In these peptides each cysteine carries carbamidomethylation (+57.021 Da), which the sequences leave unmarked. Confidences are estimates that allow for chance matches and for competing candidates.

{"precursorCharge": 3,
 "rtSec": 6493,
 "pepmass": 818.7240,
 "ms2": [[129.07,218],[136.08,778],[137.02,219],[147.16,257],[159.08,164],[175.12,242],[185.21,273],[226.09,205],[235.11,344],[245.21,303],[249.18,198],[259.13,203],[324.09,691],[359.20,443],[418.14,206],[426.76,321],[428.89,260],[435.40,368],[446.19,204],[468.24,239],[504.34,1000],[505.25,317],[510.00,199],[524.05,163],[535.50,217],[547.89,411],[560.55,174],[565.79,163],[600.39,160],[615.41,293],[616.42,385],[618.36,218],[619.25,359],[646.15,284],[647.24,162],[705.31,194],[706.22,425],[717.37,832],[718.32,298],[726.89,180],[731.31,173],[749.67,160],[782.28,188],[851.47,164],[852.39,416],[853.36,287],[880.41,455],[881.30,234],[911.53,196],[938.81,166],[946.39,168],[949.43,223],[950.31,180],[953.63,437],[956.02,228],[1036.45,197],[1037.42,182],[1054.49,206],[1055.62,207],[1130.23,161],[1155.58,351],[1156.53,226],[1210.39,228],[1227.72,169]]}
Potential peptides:
  RS(ph)PPQAYSSSSATTTFSNPFIK	0.99
Mods: phosphorylation on S2 | Chemical formula: C105H161N28O38P | Calculated mass: 2453.1264 Da | Mass error: +9.7 ppm | Intensity explained: 54% | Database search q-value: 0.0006 | Species: Saccharomyces cerevisiae | Observed mass: 2453.150 Da | Stretches of unproven order: R1-S2, P3-Q5, S8-A12, P19-I21
Annotation: 129.07 y1-H2O+ or a1+, 136.08 imm Y, 147.16 y1+, 226.09 b2-H3PO4+, 324.09 b2+, 359.20 b6++, 426.76 y7++, 435.40 b8-H3PO4++, 504.34 y4+, 505.25 y4+ isotope, 565.79 b11-H3PO4++, 600.39 y5-H2O+, 618.36 y5+, 646.15 b5+, 705.31 y6+, 717.37 b6+, 718.32 b6+ isotope, 852.39 y7+, 853.36 y7+ isotope, 880.41 b7+, 881.30 b7+ isotope, 949.43 b8-H2O+, 953.63 y8+, 1036.45 b9-H2O+, 1054.49 b9+ or y9+, 1155.58 y10+, 1156.53 y10+ isotope

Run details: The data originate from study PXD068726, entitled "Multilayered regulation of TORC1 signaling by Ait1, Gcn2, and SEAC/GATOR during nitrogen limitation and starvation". The biological source of the sample is Saccharomyces cerevisiae. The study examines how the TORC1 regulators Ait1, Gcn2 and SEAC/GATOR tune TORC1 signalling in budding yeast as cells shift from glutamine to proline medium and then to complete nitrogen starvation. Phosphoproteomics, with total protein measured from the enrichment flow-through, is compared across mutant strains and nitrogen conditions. Cleavage enzyme: trypsin. Data were collected on Orbitrap Fusion Lumos. Fragment m/z values are accurate only to about 0.5.